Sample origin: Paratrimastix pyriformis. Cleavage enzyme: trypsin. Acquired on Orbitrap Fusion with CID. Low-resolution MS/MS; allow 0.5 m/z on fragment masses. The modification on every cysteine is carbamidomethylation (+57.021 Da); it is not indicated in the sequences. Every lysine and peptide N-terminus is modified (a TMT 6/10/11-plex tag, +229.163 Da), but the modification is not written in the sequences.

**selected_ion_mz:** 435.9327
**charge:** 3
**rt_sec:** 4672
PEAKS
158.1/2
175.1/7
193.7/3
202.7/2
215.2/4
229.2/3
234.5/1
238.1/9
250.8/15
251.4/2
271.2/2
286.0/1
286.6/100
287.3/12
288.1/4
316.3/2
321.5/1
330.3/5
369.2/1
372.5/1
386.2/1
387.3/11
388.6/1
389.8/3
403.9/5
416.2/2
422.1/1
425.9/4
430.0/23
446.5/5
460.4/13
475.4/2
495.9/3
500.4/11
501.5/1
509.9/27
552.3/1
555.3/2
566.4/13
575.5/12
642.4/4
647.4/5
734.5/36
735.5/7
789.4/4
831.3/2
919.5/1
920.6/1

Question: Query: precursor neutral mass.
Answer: In daltons, 1304.776, from (m/z − 1.00728) × 3.

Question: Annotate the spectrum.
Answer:
y1 175.1
y3 387.3
y4 500.4
y4²⁺ 250.8
y5 647.4
y6 734.5
b1²⁺ 193.7
b2²⁺ 229.2
b3²⁺ 286.6
b4²⁺ 330.3
b5²⁺ 403.9
b6 919.5
b6²⁺ 460.4
b7²⁺ 509.9
b8²⁺ 566.4
y2-NH3 271.2
y7-H2O²⁺ 416.2
b4-NH3 642.4
b5-NH3 789.4
precursor-H2O³⁺ 430.0
y4 13C 501.5
y6 13C 735.5

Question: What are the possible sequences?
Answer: RADSFIVLR (99%)